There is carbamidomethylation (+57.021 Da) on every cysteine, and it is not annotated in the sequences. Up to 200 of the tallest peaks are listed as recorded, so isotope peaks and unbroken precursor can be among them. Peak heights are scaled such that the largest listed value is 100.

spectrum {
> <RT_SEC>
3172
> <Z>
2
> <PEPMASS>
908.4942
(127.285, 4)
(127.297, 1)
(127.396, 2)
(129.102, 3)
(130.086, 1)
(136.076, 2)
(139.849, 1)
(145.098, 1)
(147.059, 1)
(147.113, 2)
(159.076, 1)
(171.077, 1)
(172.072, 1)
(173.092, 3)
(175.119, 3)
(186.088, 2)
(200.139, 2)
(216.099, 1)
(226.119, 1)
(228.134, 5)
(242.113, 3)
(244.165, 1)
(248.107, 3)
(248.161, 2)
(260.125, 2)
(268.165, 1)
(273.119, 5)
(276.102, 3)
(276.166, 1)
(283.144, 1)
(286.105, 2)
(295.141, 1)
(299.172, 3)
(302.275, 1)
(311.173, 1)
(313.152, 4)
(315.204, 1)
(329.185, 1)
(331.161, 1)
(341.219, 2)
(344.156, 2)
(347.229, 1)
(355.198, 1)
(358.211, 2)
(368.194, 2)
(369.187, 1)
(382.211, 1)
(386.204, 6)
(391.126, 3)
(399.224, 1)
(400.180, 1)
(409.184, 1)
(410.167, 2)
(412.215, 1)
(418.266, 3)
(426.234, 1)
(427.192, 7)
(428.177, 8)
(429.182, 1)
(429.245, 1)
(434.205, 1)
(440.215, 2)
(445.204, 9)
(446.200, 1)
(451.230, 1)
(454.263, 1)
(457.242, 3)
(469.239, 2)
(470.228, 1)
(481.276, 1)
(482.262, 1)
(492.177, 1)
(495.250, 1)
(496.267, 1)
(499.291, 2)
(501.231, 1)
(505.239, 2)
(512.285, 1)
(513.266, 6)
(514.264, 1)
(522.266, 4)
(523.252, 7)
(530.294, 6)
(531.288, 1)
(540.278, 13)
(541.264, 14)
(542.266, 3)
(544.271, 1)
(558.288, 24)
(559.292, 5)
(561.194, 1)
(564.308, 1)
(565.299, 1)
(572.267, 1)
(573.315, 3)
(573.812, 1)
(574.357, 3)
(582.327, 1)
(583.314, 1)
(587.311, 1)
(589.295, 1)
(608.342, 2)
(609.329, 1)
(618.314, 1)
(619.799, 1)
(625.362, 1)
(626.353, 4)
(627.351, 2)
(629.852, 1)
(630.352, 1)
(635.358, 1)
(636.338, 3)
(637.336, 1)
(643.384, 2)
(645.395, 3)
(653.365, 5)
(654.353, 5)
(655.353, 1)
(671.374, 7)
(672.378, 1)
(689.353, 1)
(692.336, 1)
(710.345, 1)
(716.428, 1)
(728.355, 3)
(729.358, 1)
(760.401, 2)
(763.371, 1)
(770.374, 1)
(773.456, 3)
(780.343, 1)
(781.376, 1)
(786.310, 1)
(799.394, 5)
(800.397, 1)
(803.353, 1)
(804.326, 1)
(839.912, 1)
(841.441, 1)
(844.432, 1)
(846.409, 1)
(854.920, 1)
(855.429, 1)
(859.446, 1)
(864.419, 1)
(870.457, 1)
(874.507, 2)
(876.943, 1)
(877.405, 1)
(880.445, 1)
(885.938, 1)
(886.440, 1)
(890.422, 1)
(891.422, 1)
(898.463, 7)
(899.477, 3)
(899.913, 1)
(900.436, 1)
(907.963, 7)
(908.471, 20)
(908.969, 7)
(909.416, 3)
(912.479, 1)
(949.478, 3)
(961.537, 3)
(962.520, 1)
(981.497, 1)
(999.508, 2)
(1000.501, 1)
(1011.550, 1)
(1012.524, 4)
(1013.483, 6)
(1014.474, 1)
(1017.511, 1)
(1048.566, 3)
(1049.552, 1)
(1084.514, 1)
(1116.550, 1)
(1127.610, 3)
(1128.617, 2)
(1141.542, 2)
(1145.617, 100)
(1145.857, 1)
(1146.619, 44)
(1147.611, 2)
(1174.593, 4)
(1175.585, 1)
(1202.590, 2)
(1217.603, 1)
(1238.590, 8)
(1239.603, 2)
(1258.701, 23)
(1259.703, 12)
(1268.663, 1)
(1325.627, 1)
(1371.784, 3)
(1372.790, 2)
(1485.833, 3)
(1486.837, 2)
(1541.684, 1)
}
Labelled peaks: 1145.617 = y12; 1146.619 = y12 iso1; 558.288 = b6; 1258.701 = y13; 541.264 = b6-NH3; 540.278 = b6-H2O; 1259.703 = y13 iso1; 445.204 = b5; 428.177 = b5-NH3; 671.374 = b7; 427.192 = b5-H2O; 530.294 = a6; 386.204 = internal SANI; 653.365 = b7-H2O; 273.119 = internal SAN; 228.134 = internal NI; 559.292 = b6 iso1; 654.353 = b7-NH3; 313.152 = b4-H2O; 1127.610 = y12-H2O; 299.172 = internal ANI; 129.102 = y1-H2O; 173.092 = b2; 418.266 = y4; 1371.784 = y14; 242.113 = b3-H2O; 573.315 = y12++; 542.266 = b6-NH3 iso1; 773.456 = y8; 1048.566 = y11; 645.395 = y6; 1485.833 = y15; 961.537 = y10; 574.357 = y5; 248.161 = y2; 260.125 = b3; 874.507 = y9; 147.113 = y1; 1372.790 = y14 iso1; 341.219 = internal NII; 344.156 = internal ASAN; 1486.837 = y15 iso1; 186.088 = internal AN; 200.139 = internal NI-CO; 1128.617 = y12-H2O iso1; 145.098 = a2; 655.353 = b7-NH3 iso1; 672.378 = b7 iso1; 629.852 = y13++; 159.076 = internal AS; 429.245 = y9-NH3++; 429.182 = b5-NH3 iso1; 501.231 = internal PSSTGA; 564.308 = y12-H2O++; 630.352 = y13++ iso1; 573.812 = y12++ iso1; 331.161 = b4; 716.428 = y7; 130.086 = y1-NH3; 347.229 = y3
ID: TASANIIPSSTGAAK(+27.99)AVTK
Posterior probability: 0.90
Modifications: formylation on K15
Molecular formula: C77H134N22O28
Precursor error: +0.0 ppm
Protein match: Glyceraldehyde-3-phosphate dehydrogenase (GAP, D7FSU9)
Protein's organism: Ectocarpus siliculosus
Neutral mass: 1814.974 Da

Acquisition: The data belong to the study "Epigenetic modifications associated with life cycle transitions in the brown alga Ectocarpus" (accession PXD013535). Species of origin: Ectocarpus siliculosus. Conditions of this sample: strain: Ec32; material: histones from isolated nuclei; extract: acid-extracted histones, SDS-PAGE gel band, protease digest. The proteins had been digested by trypsin. The peptide ions were fragmented by HCD; the mass spectrometer was Q Exactive HF-X.